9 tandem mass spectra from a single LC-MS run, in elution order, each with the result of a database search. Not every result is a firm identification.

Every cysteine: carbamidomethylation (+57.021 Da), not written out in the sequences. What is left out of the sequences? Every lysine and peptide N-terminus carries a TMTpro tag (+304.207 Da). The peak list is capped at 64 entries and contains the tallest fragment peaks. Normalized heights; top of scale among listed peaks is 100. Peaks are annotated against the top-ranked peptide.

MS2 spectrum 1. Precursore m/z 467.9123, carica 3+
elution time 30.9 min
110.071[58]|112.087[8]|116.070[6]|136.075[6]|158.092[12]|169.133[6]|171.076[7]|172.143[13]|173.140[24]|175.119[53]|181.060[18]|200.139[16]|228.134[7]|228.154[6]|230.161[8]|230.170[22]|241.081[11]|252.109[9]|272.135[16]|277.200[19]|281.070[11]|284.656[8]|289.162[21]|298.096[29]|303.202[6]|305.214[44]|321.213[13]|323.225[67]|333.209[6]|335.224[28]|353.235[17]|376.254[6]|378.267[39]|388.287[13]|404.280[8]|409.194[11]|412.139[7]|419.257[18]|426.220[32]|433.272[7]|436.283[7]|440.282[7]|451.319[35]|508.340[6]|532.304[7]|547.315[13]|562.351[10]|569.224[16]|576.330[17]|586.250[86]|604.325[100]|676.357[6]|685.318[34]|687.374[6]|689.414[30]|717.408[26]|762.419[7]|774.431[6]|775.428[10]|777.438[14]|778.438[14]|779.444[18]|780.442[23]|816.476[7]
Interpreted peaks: 175.119 = y(1), 289.162 = y(2), 426.220 = y(3), 586.250 = y(4), 685.318 = y(5), 604.325 = b(3), 717.408 = b(4), 816.476 = b(5), 158.092 = y(1)-NH3, 272.135 = y(2)-NH3, 409.194 = y(3)-NH3, 569.224 = y(4)-NH3, 576.330 = a(3), 689.414 = a(4), 252.109 = internal-HN, 298.096 = internal-CH, 412.139 = internal-CHN, 110.071 = imm. H, 112.087 = imm. R-NH3, 305.214 = cleaved tag
Matches:
* Q[Ammonia-loss]STIVCHNR, probability 35%
* none of these, probability 65%
Measured neutral mass: 1400.715 Da

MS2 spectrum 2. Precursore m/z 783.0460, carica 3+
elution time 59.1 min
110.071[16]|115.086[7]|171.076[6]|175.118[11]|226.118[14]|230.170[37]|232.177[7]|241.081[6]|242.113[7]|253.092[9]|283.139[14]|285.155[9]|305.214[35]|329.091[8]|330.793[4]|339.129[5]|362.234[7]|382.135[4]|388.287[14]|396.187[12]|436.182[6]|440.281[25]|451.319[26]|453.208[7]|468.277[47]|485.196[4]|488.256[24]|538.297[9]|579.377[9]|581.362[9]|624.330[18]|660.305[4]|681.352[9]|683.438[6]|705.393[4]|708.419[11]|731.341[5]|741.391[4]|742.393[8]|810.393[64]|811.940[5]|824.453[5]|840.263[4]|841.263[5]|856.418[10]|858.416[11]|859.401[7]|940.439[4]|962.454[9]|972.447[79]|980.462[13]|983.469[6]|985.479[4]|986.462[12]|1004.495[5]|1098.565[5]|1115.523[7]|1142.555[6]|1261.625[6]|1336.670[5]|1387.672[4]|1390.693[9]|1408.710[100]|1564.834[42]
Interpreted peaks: 175.118 = y(1), 488.256 = y(4), 660.305 = y(6), 731.341 = y(7), 859.401 = y(9), 972.447 = y(10), 1142.555 = y(12), 362.234 = b(1), 624.330 = b(3), 681.352 = b(4), 810.393 = b(5), 980.462 = b(7), 962.454 = b(7)-H2O, 242.113 = internal-P[Oxidation]GA, 283.139 = internal-GPQ, 396.187 = internal-P[Oxidation]GPQ, 453.208 = internal-P[Oxidation]GPQG, 485.196 = internal-P[Oxidation]GAAGD, 305.214 = cleaved tag
Matches:
* GFDGEP[Oxidation]GPQGIP[Oxidation]GAAGDQGQR, probability 75%
* none of these, probability 25%
Measured neutral mass: 2346.116 Da

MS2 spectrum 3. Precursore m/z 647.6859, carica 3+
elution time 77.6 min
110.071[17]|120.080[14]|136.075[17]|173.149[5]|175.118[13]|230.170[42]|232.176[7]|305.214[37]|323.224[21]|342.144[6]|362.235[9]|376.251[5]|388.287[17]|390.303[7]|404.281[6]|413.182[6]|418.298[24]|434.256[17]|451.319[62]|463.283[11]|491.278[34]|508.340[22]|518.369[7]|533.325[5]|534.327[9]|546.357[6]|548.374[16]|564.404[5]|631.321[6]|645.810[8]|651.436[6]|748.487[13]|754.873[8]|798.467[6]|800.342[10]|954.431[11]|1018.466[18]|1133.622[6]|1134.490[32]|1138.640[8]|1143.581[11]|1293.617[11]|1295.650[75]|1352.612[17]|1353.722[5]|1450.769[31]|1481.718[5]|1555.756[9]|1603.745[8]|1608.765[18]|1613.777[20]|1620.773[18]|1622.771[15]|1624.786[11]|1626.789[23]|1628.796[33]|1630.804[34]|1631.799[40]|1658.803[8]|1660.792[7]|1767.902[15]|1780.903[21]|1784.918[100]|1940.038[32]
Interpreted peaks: 451.319 = y(1), 651.436 = y(3), 1143.581 = y(7), 1353.722 = y(9), 1450.769 = y(10), 362.235 = b(1), 491.278 = b(2), 798.467 = b(5), 463.283 = a(2), 305.214 = cleaved tag
Matches:
* GEPPLPEEDLSK, carrying a sodium ion in place of a proton (+21.982 Da) at an undetermined site, probability 90%
Organism: Mus musculus | Measured neutral mass: 1940.036 Da

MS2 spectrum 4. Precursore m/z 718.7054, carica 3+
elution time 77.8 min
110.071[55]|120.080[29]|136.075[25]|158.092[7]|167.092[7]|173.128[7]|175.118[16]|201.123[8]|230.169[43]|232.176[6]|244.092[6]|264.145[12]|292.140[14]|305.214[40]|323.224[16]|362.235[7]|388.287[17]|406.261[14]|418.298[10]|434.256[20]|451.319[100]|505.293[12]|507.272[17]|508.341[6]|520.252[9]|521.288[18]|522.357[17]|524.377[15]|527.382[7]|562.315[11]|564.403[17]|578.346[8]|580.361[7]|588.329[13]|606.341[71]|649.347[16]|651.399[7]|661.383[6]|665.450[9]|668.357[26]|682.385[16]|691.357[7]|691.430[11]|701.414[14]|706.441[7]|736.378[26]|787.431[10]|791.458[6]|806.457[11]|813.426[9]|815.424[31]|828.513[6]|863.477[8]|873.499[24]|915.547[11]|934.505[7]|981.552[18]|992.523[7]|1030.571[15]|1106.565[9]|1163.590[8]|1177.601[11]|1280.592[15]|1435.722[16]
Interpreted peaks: 451.319 = y(1), 522.357 = y(2), 682.385 = y(3), 813.426 = y(4), 507.272 = b(2), 606.341 = b(3), 806.457 = b(5), 863.477 = b(6), 992.523 = b(7), 1106.565 = b(8), 1177.601 = b(9), 588.329 = b(3)-H2O, 701.414 = b(4)-H2O, 578.346 = a(3), 136.075 = imm. Y, 305.214 = cleaved tag
Matches:
* SDVLSGENAYMCAK via the M+1 peak, probability 90%
Formula: C79[13C]14H151N19[15N]4O30S2 | Bonds covered: 11 of 13 | Organism: Mus musculus | Measured neutral mass: 2153.094 Da (M+1 peak)

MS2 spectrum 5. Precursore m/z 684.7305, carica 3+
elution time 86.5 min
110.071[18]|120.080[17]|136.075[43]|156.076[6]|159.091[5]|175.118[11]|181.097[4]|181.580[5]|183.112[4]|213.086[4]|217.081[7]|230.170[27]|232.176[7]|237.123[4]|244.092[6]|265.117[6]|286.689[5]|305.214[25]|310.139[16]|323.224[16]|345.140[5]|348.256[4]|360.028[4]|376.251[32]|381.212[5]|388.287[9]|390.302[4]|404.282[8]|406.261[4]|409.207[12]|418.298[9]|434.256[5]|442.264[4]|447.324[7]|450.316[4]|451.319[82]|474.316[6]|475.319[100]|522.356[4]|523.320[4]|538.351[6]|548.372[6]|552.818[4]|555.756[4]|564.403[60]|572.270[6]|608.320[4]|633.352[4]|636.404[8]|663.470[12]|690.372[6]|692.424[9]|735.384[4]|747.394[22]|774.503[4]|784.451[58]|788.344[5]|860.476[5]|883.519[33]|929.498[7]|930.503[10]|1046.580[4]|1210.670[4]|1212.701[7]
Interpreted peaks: 175.118 = y(1), 475.319 = b(2), 860.476 = b(7), 447.324 = a(2), 305.214 = cleaved tag
Matches:
* GLPGSSGEKGSPGRR via the M+2 peak, probability 40%
* EAGAGGLSIAVEGPSK via the M+1 peak, probability 25%
* none of these, probability 35%
More than one sequence is compatible with the scan.
Measured neutral mass: 2051.170 Da (M+2 peak)

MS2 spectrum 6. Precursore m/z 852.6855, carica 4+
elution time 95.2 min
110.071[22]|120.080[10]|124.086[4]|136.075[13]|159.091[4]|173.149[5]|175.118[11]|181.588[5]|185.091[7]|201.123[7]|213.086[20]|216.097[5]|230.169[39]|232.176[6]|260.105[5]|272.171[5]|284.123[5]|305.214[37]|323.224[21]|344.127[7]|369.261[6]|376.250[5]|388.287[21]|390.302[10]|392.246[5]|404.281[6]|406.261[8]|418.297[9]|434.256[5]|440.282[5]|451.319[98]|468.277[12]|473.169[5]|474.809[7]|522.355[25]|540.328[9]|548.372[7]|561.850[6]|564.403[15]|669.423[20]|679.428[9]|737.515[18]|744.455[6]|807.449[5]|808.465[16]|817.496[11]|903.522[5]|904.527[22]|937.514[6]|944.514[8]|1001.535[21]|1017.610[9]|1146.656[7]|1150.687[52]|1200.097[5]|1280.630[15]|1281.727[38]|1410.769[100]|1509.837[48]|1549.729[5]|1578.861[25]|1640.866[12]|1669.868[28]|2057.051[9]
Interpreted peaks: 451.319 = y(1), 564.403 = y(2), 679.428 = y(3), 808.465 = y(4), 937.514 = y(5), 1280.630 = y(8), 737.515 = b(1), 369.261 = b(1)^2, 474.809 = b(3)^2, 540.328 = b(4)^2, 1150.687 = b(5), 1281.727 = b(6), 1410.769 = b(7), 1509.837 = b(8), 1669.868 = b(9), 185.091 = internal-PD-CO, 201.123 = internal-VT, 213.086 = internal-PD, 260.105 = internal-VC, 284.123 = internal-APD, 344.127 = internal-PDM, 473.169 = internal-PDME, 305.214 = cleaved tag
Matches:
* KPNMAMEVCVTDAAPDMEEDLK via the M+1 peak, probability 99%
Formula: C126[13C]21H243N29[15N]6O47S4 | Bonds covered: 14 of 21 | Organism: Mus musculus | Measured neutral mass: 3406.713 Da (M+1 peak)

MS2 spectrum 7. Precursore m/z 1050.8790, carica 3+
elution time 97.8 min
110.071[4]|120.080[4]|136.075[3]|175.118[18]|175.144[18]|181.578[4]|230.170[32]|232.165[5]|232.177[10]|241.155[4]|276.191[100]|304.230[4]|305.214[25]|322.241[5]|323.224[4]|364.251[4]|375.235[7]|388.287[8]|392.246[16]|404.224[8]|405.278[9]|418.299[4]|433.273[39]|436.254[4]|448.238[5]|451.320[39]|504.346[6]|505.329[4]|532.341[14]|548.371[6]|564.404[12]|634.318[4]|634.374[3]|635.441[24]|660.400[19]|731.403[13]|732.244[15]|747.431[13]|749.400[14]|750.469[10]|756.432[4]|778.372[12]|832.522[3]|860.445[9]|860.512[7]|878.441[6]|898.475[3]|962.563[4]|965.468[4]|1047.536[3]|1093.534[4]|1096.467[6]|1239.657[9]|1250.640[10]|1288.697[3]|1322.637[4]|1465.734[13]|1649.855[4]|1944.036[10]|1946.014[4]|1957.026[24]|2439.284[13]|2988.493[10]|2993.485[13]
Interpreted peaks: 175.118 = y(1), 375.235 = y(3), 731.403 = y(6), 860.445 = y(7), 1322.637 = y(20)^2, 392.246 = b(1), 505.329 = b(2), 634.374 = b(3), 749.400 = b(4), 878.441 = b(5), 965.468 = b(6), 1093.534 = b(7), 364.251 = a(1), 120.080 = imm. F, 305.214 = cleaved tag
Matches:
* SLEDESQETFGSLEKENLESLR via the M+2 peak, probability 90%
Formula: C122[13C]14H220N30[15N]4O50 | Bonds covered: 11 of 21 | Organism: Mus musculus | Measured neutral mass: 3149.615 Da (M+2 peak)

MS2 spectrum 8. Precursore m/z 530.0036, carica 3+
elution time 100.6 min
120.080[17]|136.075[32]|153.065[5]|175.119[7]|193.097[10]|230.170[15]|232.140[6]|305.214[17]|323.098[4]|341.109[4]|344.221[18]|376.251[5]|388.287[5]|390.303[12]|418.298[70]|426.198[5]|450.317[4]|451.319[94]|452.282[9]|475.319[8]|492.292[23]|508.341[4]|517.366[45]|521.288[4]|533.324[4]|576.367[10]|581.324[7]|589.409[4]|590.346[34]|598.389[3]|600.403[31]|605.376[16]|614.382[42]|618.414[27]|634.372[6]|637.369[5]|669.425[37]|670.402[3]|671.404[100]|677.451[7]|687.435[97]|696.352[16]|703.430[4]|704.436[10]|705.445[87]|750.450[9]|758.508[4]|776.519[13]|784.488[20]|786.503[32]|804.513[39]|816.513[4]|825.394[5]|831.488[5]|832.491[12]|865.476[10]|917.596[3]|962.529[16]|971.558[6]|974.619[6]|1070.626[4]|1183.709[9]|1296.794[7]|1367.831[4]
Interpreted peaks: 451.319 = y(1), 614.382 = y(2), 671.404 = y(3), 784.488 = y(4), 418.298 = b(1), 517.366 = b(2), 618.414 = b(3), 705.445 = b(4), 804.513 = b(5), 917.596 = b(6), 974.619 = b(7), 600.403 = b(3)-H2O, 687.435 = b(4)-H2O, 786.503 = b(5)-H2O, 390.303 = a(1), 677.451 = a(4), 776.519 = a(5), 136.075 = imm. Y, 305.214 = cleaved tag
Matches:
* IVTSVLGYK, probability 99%
Formula: C62[13C]14H128N12[15N]4O19 | Bonds covered: 8 of 8 | Organism: Mus musculus | Measured neutral mass: 1586.989 Da

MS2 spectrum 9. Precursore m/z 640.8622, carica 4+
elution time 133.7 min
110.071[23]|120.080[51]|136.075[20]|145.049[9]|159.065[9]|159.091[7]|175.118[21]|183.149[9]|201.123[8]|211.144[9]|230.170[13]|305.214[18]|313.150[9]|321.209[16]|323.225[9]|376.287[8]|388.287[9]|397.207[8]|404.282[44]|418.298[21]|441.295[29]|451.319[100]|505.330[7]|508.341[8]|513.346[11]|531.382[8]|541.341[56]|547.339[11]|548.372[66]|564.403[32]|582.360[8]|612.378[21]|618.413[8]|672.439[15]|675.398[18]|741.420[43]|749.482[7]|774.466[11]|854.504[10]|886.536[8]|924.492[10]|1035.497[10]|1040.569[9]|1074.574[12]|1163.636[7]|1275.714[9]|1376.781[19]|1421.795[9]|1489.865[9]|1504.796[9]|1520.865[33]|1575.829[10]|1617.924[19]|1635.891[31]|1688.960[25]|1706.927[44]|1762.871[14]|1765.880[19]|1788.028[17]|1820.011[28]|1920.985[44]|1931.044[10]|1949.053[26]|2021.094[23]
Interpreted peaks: 175.118 = y(1), 672.439 = y(6), 886.536 = y(8), 1421.795 = y(13), 1520.865 = y(14), 1635.891 = y(15), 1706.927 = y(16), 1820.011 = y(17), 1949.053 = y(18), 404.282 = b(1), 541.341 = b(2), 612.378 = b(3), 741.420 = b(4), 854.504 = b(5), 1040.569 = b(7), 1504.796 = b(11), 1575.829 = b(12), 1931.044 = y(18)-H2O, 376.287 = a(1), 513.346 = a(2), 110.071 = imm. H, 305.214 = cleaved tag
Matches:
* VHAELADVLTEAVVDSILAIR + a sodium ion in place of a proton (+21.982 Da) (site open), probability 90%
Organism: Mus musculus | Measured neutral mass: 2559.420 Da

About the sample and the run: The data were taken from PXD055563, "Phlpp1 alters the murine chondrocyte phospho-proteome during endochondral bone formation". The specimen is from Mus musculus. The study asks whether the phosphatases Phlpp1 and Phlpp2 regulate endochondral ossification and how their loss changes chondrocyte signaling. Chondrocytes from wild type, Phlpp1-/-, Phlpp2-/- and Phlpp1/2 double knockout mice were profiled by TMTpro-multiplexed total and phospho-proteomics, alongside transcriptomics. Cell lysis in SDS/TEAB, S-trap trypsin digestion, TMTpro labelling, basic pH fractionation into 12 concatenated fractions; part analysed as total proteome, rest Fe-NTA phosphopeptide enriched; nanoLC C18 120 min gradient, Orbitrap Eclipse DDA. Sample details: material: chondrocytes; extract: total protein (unenriched); fraction: 02. Digestion was done with trypsin.